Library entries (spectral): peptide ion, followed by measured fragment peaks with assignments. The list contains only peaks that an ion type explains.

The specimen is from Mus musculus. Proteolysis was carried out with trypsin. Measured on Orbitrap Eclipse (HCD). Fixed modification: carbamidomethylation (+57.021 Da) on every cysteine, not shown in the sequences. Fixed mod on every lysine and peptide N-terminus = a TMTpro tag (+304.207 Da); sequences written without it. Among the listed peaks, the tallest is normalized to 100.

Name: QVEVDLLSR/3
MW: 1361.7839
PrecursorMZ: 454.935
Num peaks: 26
158.092 6 y1-NH3
175.119 24 y1
183.113 8 LS-H2O internal
201.123 18 LS internal
215.103 4 VD internal
229.118 9 VE internal
245.124 11 y2-NH3
262.151 12 y2
305.215 18 tag ion
328.187 6 VEV internal
357.224 4 y3-H2O
358.209 4 y3-NH3
375.235 23 y3
405.278 11 a1
433.273 100 b1
488.319 42 y4
504.347 9 a2
532.342 41 b2
585.337 4 y5-H2O
603.346 48 y5
633.388 4 a3
661.381 34 b3
702.414 30 y6
813.446 7 y7-H2O
831.456 10 y7
875.479 8 b5
Reliability: confident, 99%

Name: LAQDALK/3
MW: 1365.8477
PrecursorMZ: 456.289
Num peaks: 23
159.076 3 DA-CO internal
187.071 1 DA internal
200.103 4 AQ internal
244.093 8 QD internal
282.705 2 y2++
305.214 15 tag ion
315.130 7 AQD internal
390.304 15 a1
418.298 87 b1
434.294 1 y1-NH3
451.320 100 y1
461.341 3 a2
489.336 66 b2
564.404 38 y2
589.399 2 a3
617.394 13 b3
635.441 6 y3
715.394 6 b4-NH3
732.421 54 b4
750.468 4 y4
775.463 2 a5
786.432 2 b5-NH3
803.458 14 b5
Reliability: confident, 98%

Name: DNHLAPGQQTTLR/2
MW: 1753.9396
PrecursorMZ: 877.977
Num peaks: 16
175.119 42 y1
283.140 32 PGQ internal
411.199 20 PGQQ internal
420.241 64 b1
534.286 21 b2
643.349 39 a3
671.343 98 b3
784.427 32 b4
855.465 61 b5
883.464 43 y8-NH3
900.489 100 y8
954.507 22 y9-NH3
971.526 79 y9
1084.611 52 y10
1221.670 23 y11
1335.714 73 y12
Reliability: confident, 99%

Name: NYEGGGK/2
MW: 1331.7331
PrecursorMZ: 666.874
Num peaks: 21
136.076 8 immonium Y
305.214 54 tag ion
391.263 22 a1
419.257 100 b1
451.320 49 y1
508.341 78 y2
554.326 45 a2
582.321 55 b2
605.359 12 y4-NH3
622.384 76 y4
657.868 10 precursor-H2O++
658.360 41 precursor-NH3++
683.368 25 a3
711.363 80 b3
733.416 12 y5-H2O
751.427 46 y5
797.414 6 a5
808.381 6 b5-NH3
825.407 69 b5
882.428 32 b6
914.490 49 y6
Reliability: confident, 98%

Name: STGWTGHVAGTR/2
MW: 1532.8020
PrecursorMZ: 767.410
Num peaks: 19
110.071 45 immonium H
175.118 62 y1
276.167 22 y2
305.214 25 tag ion
392.246 53 b1
404.224 28 y4
503.294 24 y5
516.264 100 b7++
550.313 27 b3
601.317 30 b9++
697.372 39 y7
736.391 24 b4
758.401 22 precursor-H2O++
798.420 26 y8
837.442 33 b5
894.461 92 b6
1031.521 29 b7
1041.513 41 y10
1142.565 59 y11
Reliability: confident, 99%

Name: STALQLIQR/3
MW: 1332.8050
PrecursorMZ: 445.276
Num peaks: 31
157.109 2 y1-H2O
158.092 4 y1-NH3
175.119 28 y1
199.180 6 LI-CO internal
214.155 5 LQ-CO internal
227.175 2 LI internal
242.150 15 LQ internal
285.167 2 y2-H2O
286.151 20 y2-NH3
303.178 15 y2
305.215 8 tag ion
355.234 4 LQL internal
364.252 3 a1
392.247 16 b1
399.235 5 y3-NH3
416.262 37 y3
465.299 8 a2
475.284 23 b2-H2O
493.294 48 b2
512.319 3 y4-NH3
529.346 50 y4
536.337 26 a3
546.321 14 b3-H2O
564.331 100 b3
640.378 22 y5-NH3
649.420 6 a4
657.404 35 y5
677.415 23 b4
770.488 5 y6
777.477 2 a5
805.473 7 b5
Reliability: confident, 99%